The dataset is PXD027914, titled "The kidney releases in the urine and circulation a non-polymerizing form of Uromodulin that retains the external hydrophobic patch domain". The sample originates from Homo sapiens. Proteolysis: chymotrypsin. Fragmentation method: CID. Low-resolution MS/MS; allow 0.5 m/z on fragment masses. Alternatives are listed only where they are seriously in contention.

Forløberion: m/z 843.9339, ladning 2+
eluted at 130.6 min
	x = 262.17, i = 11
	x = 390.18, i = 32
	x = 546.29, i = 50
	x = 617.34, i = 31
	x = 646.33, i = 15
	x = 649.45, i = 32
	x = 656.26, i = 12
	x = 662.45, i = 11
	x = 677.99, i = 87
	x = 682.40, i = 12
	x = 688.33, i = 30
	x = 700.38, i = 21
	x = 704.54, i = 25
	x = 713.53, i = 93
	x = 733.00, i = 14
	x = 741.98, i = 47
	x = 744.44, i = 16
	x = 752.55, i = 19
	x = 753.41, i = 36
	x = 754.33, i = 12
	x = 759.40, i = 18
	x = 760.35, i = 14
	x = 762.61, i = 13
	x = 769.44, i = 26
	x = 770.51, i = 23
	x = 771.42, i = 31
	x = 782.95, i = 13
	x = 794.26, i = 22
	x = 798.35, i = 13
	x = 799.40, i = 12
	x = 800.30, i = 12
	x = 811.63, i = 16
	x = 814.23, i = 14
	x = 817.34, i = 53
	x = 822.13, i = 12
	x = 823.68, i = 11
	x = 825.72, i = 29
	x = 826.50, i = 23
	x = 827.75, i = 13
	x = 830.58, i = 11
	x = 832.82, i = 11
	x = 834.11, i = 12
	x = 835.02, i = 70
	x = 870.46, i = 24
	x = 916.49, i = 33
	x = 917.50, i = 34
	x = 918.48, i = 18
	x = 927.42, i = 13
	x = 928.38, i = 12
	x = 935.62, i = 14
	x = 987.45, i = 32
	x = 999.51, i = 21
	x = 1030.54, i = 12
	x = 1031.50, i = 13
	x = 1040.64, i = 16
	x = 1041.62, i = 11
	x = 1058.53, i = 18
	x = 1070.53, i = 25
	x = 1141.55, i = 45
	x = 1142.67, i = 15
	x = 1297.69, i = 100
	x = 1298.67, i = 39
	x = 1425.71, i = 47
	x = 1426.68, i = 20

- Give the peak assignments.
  {"y2": 262.17, "y4": 390.18, "y5": 546.29, "y6": 617.34, "y7": 688.33, "y8": 817.34, "y9": 916.49, "y10": 987.45, "y11": 1058.53, "b9": 700.38, "b10": 771.42, "b11": 870.46, "b12": 999.51, "b13": 1070.53, "b14": 1141.55, "b15": 1297.69, "b15++": 649.45, "b16++": 677.99, "b17": 1425.71, "b17++": 713.53, "b18++": 741.98, "b9-H2O": 682.40, "b10-H2O": 753.41, "prec-H2O++": 835.02, "b10-H2O isotope": 754.33, "b14 isotope": 1142.67, "b15 isotope": 1298.67, "b17 isotope": 1426.68}

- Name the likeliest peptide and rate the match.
  SGIASAAAAAVEAARGAGW
Confidence in the match: confident, 99%

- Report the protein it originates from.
  Nicotinate-nucleotide pyrophosphorylase [carboxylating] (QPRT, Q15274), residues 112 to 130.

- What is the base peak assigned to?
  The signal at m/z 1297.69 corresponds to b15, namely the first 15 residues (SGIASAAAAAVEAAR), charge 1+.

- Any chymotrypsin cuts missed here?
  The peptide contains none.